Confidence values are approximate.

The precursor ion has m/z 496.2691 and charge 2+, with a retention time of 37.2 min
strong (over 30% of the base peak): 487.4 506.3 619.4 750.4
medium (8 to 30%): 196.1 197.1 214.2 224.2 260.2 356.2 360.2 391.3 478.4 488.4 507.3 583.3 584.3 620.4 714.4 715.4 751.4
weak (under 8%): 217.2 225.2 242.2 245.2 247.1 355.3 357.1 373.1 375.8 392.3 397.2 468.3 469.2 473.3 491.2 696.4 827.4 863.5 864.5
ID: QLMLDMLK, probability 99%
Mods: none | Formula: C43H78N10O12S2 | Precursor error: -0.6 ppm | Matched intensity: 78% | Backbone bonds with an ion: 6 of 7 | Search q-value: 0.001 | Stretches of unproven order: L7-K8
Peak assignments: a2 214.2 | b2-H2O 224.2 | y2 260.2 | b3-H2O 355.3 | b3-NH3 356.2 | b3-NH3 iso1 357.1 | b3 373.1 | y6²⁺ 375.8 | y3 391.3 | y3 iso1 392.3 | b4-H2O 468.3 | prec-H2O²⁺ 487.4 | y4 506.3 | y4 iso1 507.3 | b5-H2O 583.3 | y5 619.4 | y5 iso1 620.4 | b6-H2O 714.4 | b6-H2O iso1 715.4 | y6 750.4 | y6 iso1 751.4 | b7-H2O 827.4 | y7 863.5 | y7 iso1 864.5

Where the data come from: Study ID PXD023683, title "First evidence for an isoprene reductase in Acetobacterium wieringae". The protease used was trypsin. Instrument: Orbitrap Fusion Lumos, HCD. The fragment scans are low resolution (about ±0.5 m/z).